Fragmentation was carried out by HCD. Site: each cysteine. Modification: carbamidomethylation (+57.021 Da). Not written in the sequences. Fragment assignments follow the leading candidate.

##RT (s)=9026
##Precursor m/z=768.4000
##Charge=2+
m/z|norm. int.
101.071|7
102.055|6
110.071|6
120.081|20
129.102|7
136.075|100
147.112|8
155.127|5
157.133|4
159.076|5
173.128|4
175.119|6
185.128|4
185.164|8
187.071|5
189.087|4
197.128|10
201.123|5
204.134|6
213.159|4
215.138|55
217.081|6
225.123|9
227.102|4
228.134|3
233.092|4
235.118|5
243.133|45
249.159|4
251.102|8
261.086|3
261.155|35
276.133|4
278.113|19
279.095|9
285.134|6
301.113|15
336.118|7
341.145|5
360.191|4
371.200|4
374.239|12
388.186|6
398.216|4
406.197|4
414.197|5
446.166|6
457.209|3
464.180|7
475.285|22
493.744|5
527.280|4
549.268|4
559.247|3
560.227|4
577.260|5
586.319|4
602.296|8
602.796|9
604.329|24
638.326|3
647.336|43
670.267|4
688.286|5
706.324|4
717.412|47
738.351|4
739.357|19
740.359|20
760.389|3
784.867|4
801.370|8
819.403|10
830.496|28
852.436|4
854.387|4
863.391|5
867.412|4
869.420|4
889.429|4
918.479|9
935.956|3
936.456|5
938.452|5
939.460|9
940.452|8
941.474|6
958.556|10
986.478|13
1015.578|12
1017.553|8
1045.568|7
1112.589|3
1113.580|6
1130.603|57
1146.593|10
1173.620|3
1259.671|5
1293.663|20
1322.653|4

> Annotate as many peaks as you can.
- y1, 147.112
- y2, 204.134
- y3, 261.155
- y4, 374.239
- y5, 475.285
- y6, 604.329
- y7, 717.412
- y8, 830.496
- y9, 958.556
- y10, 1015.578
- y11, 1130.603
- y12, 1293.663
- y12++, 647.336
- b2, 243.133
- b3, 406.197
- y1-H2O, 129.102
- y6-H2O, 586.319
- y11-H2O, 1112.589
- y11-NH3, 1113.580
- y12-H2O++, 638.326
- b2-H2O, 225.123
- b3-H2O, 388.186
- b6-H2O, 688.286
- b7-H2O, 801.370
- a1, 102.055
- a2, 215.138
- internal IGG, 228.134
- internal YN(deam)-CO, 251.102
- internal YN(deam), 279.095
- internal N(deam)GQ, 301.113
- internal YN(deam)G, 336.118
- internal N(deam)GQI, 414.197
- immonium Q, 101.071
- immonium Y, 136.075

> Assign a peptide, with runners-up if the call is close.
ELYN(deam)GQILETIGGK (98%)

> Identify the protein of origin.
Periostin (POSTN, Q15063), residues 442 to 455.

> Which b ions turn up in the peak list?
b2 and b3.

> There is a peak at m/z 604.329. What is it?
Assignment for m/z 604.329: y6, i.e. the last 6 residues (ETIGGK), charge 1+.